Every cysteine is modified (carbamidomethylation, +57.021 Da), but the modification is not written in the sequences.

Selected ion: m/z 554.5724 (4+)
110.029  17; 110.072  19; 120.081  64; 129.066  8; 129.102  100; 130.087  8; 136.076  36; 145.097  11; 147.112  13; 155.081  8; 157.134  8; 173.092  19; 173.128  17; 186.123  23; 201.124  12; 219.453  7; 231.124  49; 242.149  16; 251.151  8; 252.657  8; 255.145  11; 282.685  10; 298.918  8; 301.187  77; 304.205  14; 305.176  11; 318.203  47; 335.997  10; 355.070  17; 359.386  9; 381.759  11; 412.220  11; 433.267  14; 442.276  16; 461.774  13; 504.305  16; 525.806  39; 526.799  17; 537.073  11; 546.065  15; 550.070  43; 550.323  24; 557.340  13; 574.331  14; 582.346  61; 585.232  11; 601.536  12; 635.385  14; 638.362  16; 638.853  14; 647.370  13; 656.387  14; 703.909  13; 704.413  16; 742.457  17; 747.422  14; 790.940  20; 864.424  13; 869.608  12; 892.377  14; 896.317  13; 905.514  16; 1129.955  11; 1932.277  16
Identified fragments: 147.112: y1; 301.187: y3; 557.340: y5; 742.457: y7; 905.514: y8; 526.799: y9(2+); 647.370: y11(2+); 703.909: y12(2+); 747.422: y13(2+); 790.940: y14(2+); 129.066: b2; 318.203: b6(2+); 461.774: b9(2+); 525.806: b10(2+); 582.346: b11(2+); 129.102: y1-18; 130.087: y1-17; 186.123: y2-18; 412.220: y4-17; 638.853: y11-17(2+); 120.081: b3-18(2+); 504.305: b5-18; 252.657: b5-18(2+); 704.413: b7-18; 550.070: parent-18(4+); 155.081: internal-PG; 173.128: internal-LS-28; 201.124: internal-LS; 242.149: internal-LQ; 251.151: internal-HL; 442.276: internal-GKKQ; 110.072: imm(H); 136.076: imm(Y); 550.323: parent-18(4+)+i
Interpretation: AGKKHLSSLQLFYGKKQPGK - 99%
Modified residues: none
Molecular formula: C102H167N29O26
Calculated monoisotopic mass: 2214.2637 Da
Intensity explained: 67%
Source protein: Sodium channel modifier 1 (SCNM1, Q9BWG6)
Protein positions: 64-83
Measured neutral mass: 2214.260 Da
Residues whose order the peaks leave open: A1-G2, K3-L6, G14-K15, K16-Q17, P18-G19

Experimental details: The sample is from Homo sapiens. Proteins were digested with trypsin. MS2 fragmentation method: HCD.